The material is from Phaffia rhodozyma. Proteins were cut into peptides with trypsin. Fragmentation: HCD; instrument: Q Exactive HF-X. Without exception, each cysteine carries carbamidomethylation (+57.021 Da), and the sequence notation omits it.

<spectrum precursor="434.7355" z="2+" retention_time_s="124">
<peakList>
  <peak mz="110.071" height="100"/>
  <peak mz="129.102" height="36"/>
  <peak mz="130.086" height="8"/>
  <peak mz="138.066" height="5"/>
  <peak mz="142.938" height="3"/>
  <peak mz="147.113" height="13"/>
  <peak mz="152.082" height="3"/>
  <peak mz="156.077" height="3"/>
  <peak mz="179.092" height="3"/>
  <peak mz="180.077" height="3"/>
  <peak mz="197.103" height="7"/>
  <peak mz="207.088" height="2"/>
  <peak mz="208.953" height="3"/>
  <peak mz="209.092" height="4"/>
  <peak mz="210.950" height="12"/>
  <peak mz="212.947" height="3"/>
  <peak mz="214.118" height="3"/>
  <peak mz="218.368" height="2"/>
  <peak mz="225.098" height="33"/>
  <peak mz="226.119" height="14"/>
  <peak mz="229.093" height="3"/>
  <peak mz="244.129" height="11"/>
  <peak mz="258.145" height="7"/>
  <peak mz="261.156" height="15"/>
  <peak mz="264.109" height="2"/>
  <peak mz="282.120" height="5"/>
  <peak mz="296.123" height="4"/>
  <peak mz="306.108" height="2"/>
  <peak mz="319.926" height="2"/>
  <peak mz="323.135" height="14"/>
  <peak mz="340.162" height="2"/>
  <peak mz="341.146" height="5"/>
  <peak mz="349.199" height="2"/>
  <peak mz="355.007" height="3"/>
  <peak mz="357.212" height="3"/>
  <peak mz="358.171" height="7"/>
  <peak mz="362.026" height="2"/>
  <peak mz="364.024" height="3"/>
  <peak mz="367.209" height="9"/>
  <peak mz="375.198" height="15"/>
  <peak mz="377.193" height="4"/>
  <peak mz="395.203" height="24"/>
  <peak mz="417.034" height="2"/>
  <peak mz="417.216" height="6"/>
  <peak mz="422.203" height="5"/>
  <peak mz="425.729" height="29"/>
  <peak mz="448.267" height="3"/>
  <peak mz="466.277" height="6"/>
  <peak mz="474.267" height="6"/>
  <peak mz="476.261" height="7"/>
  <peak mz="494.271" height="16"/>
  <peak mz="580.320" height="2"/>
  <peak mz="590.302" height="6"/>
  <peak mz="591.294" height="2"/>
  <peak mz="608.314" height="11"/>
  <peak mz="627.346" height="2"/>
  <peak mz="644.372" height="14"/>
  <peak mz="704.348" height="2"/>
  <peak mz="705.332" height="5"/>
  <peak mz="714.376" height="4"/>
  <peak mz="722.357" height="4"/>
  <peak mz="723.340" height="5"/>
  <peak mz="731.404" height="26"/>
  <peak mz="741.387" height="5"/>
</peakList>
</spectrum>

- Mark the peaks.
  y1 147.113 | y2 261.156 | y3 375.198 | y4 474.267 | y6 644.372 | y7 731.404 | b2 225.098 | b3 282.120 | b4 395.203 | b5 494.271 | b6 608.314 | b7 722.357 | y1-H2O 129.102 | y1-NH3 130.086 | y2-NH3 244.129 | y3-NH3 358.171 | y6-NH3 627.346 | y7-NH3 714.376 | b2-H2O 207.088 | b3-H2O 264.109 | b4-H2O 377.193 | b5-H2O 476.261 | b6-H2O 590.302 | b6-NH3 591.294 | b7-H2O 704.348 | b7-NH3 705.332 | a2 197.103 | a4 367.209 | a5 466.277 | a6 580.320 | parent-H2O++ 425.729 | internal VN 214.118 | internal NN 229.093 | internal SGL 258.145 | internal SGLV 357.212 | imm H 110.071

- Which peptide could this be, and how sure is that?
  HSGLVNNK
ID confidence: 99%

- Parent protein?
  60S ribosomal protein L28 (A0A0F7SGH5), residues 42 to 49.